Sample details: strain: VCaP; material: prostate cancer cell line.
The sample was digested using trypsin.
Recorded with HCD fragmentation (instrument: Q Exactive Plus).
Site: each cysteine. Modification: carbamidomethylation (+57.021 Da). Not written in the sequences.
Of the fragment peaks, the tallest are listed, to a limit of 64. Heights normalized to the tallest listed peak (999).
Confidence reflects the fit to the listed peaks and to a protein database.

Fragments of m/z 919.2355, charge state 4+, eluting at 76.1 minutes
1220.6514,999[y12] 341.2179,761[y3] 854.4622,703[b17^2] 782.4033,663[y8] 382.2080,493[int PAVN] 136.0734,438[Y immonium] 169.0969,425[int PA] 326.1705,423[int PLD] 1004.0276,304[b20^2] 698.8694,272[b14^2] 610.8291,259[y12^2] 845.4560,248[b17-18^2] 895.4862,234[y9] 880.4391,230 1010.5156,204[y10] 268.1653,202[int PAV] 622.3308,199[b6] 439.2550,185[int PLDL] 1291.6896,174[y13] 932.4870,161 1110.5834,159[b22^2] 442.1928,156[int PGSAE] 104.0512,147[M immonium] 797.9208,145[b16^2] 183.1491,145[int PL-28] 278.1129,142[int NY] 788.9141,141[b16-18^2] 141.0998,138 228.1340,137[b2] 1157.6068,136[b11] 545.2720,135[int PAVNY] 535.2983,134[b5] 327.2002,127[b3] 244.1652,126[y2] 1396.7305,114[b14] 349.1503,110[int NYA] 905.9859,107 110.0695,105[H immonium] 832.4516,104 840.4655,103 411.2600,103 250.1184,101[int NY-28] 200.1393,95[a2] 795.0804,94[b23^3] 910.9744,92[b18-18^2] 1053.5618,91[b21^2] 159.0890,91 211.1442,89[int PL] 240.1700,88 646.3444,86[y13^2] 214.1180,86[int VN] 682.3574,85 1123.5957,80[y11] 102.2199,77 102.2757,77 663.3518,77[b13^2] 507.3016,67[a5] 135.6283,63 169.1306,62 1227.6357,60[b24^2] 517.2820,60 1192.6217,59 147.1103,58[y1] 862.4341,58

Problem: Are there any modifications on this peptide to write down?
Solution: No, none.

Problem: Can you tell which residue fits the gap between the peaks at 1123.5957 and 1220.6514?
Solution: Delta = 97.0557; match: proline (P) (residue mass 97.0528).

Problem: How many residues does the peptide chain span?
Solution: Residues: 36.

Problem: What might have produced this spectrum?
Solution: NLVAHSPLTSHPAAPTLMPAVNYAPLDLPGSAEPPK
Estimated probability: 99%